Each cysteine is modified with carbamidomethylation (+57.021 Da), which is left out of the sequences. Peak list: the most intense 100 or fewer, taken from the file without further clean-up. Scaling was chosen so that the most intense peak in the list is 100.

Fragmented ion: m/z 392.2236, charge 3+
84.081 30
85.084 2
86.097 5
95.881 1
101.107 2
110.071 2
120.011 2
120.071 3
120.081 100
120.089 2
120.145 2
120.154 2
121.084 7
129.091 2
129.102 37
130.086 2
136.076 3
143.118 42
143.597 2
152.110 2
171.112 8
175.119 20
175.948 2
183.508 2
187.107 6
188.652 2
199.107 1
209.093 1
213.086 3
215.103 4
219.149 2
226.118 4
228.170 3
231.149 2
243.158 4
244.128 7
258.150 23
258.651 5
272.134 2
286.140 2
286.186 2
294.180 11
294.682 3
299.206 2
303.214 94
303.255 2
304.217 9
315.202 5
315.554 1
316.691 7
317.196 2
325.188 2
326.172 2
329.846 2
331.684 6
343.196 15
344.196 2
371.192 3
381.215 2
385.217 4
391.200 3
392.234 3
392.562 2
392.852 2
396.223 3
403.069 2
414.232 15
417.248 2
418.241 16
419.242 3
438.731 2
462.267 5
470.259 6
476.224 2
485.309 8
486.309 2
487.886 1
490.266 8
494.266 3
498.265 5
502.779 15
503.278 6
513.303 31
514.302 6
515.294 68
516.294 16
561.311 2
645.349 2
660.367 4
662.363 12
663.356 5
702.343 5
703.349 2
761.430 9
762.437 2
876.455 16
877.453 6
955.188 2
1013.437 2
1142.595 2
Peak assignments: 175.119 [y1], 303.214 [y2], 152.110 [y2++], 418.241 [y3], 515.294 [y4], 258.150 [y4++], 662.363 [y5], 331.684 [y5++], 761.430 [y6], 381.215 [y6++], 876.455 [y7], 438.731 [y7++], 502.779 [y8++], 171.112 [b2], 299.206 [b3], 414.232 [b4], 513.303 [b5], 660.367 [b6], 286.186 [y2-NH3], 143.597 [y2-NH3++], 498.265 [y4-NH3], 494.266 [y8-NH3++], 396.223 [b4-H2O], 199.107 [b4-NH3++], 143.118 [a2], 485.309 [a5], 187.107 [int(DV-CO)], 213.086 [int(PD)], 215.103 [int(DV)], 228.170 [int(VK)], 244.128 [int(KD)], 343.196 [int(VKD)], 344.196 [int(VFP)], 490.266 [int(KDVF)], 84.081 [Imm-K-NH3], 101.107 [Imm-K], 120.081 [Imm-F], 85.084 [Imm-K-NH3 13C], 258.651 [y4++ 13C], 304.217 [y2 13C], 419.242 [y3 13C], 486.309 [a5 13C], 503.278 [y8++ 13C], 514.302 [b5 13C], 516.294 [y4 13C], 762.437 [y6 13C], 877.453 [y7 13C]
Possible peptides:
- AVKDVFPDKR - 99%
Modifications: none | Elemental formula: C53H87N15O15 | Theoretical neutral mass: 1173.6506 Da | Matched intensity: 78% | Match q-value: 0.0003 | From protein: Sucrase-isomaltase, intestinal (Mgam, A0A571BF69) | Residues: 571-580 | Precursor neutral mass: 1173.649 Da | Order not fixed by the main ion series: A1-V2

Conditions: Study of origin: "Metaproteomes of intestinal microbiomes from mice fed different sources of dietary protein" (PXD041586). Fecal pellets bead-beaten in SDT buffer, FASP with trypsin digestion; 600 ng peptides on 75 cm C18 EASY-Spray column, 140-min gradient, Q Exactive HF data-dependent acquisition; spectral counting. Recorded for this sample: strain: C57BL/6J; material: feces; treatment: 20% casein protein diet. The protein sample was treated with trypsin for digestion. For these measurements the instrument was Q Exactive HF and fragmentation was done by HCD.